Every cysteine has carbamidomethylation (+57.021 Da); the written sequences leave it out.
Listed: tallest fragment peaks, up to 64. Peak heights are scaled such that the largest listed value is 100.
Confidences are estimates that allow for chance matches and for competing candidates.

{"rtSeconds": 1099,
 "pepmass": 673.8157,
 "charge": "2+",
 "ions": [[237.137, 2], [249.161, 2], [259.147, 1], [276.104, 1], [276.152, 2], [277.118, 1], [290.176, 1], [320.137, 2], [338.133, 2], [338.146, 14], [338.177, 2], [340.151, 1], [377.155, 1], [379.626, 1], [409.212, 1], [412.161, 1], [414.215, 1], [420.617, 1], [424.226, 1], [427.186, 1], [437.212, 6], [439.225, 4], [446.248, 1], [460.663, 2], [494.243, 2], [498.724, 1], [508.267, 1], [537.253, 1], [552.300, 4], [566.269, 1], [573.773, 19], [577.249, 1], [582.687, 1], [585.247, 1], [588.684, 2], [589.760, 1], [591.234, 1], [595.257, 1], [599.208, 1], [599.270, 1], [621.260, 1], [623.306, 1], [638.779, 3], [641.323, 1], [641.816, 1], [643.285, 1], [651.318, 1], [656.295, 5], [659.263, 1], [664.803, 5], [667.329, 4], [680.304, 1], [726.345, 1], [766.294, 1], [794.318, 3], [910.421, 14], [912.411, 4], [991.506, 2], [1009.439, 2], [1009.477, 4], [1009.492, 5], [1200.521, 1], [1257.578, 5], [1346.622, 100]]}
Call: AEHVGADDLYEK, 99%
PTMs: none | Calculated mass: 1345.6150 Da | Precursor mass error: +1.4 ppm | Bonds covered: 9 of 11 | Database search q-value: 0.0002 | From protein: Large ribosomal subunit protein uL1 (rplA, B8H0P3) | Species: Caulobacter vibrioides | Measured neutral mass: 1345.617 Da | Specificity: one end was not made by the enzyme | Order taken from the database: A1-E2, A6-D7
Ion assignments:
* 276.152 = y2
* 320.137 = b3-H2O
* 338.146 = b3
* 437.212 = b4
* 439.225 = y3
* 494.243 = b5
* 552.300 = y4
* 573.773 = y10^2+
* 664.803 = precursor-H2O^2+
* 667.329 = y5
* 680.304 = b7
* 910.421 = y8
* 1009.477 = y9
* 1200.521 = b11
* 1257.578 = y11-H2O
* 1346.622 = precursor

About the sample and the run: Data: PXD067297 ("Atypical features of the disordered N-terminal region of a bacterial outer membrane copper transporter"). Organism(s): Caulobacter vibrioides NA1000. Recorded for this sample: strain: NA1000; medium: PYE. Peptides were generated by digestion with trypsin. These spectra were measured on timsTOF Pro.